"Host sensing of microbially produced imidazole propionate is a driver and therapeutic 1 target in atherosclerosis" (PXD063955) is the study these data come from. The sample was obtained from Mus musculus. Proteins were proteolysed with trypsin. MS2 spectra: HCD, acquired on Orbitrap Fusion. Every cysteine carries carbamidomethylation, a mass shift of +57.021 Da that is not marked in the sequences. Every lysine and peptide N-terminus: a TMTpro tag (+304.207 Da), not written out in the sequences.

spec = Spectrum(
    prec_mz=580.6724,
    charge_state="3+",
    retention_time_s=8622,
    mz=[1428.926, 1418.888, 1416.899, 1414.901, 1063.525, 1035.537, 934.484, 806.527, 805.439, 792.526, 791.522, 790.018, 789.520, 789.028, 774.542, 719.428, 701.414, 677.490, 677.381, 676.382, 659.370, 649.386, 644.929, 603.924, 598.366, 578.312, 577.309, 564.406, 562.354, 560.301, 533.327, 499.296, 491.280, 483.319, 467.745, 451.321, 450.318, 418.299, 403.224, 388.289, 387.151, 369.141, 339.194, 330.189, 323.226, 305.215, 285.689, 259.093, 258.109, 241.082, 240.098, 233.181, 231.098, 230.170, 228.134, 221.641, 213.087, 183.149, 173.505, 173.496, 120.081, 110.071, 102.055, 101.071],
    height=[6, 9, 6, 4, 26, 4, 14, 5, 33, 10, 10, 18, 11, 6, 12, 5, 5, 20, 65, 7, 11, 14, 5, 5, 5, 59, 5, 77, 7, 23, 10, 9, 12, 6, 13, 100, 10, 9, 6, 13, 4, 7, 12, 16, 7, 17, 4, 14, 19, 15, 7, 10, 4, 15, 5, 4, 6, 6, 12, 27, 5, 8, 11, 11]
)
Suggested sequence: GESVQEELLK
P(correct): 99%
Alternatives: none
Mods: only the fixed ones | Formula: C64[13C]14H132N14[15N]4O25 | Calculated monoisotopic mass: 1738.9962 Da | Precursor error: -0.5 ppm | Explained intensity: 63% | Cleavages seen: 8 of 9 | Source protein: Cytoskeleton-associated protein 5 (Ckap5, A2AGT5) | Residues: 122-131 | Measured neutral mass: 1738.995 Da | Stretches of unproven order: G1-E2
Peak assignments: immonium Q = 101.071, immonium E = 102.055, int(VQ) = 228.134, int(EE-CO) = 231.098, int(QE-H2O) = 240.098, int(EE-H2O) = 241.082, int(QE) = 258.109, int(EE) = 259.093, intact tag = 305.215, int(QEE-H2O) = 369.141, int(QEE) = 387.151, y1 = 451.321, b2 = 491.280, b3-H2O = 560.301, y2 = 564.406, b3 = 578.312, a4 = 649.386, b4-H2O = 659.370, b4 = 677.381, y3 = 677.490, b5 = 805.439, y4 = 806.527, b6 = 934.484, a7 = 1035.537, b7 = 1063.525